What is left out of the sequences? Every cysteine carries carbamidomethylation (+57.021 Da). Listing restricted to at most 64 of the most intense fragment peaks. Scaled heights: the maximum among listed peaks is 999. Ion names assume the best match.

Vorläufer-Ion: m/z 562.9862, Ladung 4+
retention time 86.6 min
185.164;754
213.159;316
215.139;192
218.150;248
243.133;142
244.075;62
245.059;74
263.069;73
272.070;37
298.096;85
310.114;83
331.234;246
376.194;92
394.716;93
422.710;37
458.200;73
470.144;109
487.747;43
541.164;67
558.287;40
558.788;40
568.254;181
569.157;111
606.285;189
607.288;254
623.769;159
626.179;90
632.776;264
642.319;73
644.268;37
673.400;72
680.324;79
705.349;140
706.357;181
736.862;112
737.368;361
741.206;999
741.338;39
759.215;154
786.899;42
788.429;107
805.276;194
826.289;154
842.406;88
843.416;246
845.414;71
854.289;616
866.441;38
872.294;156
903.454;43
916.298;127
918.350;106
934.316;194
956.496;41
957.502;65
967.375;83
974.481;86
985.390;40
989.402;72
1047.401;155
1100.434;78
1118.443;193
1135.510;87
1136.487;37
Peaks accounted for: no ion series assigned
Assignment: unassigned

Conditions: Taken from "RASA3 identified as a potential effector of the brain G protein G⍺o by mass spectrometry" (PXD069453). The sample comes from Mus musculus. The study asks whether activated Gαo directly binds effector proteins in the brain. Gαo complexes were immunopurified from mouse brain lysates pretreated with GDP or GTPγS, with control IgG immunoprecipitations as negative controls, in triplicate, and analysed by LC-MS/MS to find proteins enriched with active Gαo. Recorded for this sample: material: whole brain lysate immunoprecipitate; treatment: anti-Gαo IP, GDP; dose: 100 µM nucleotide; extract: gel plug in-gel tryptic digest. Digestion enzyme: trypsin. The spectra come from Q Exactive Plus, and fragmentation was by HCD.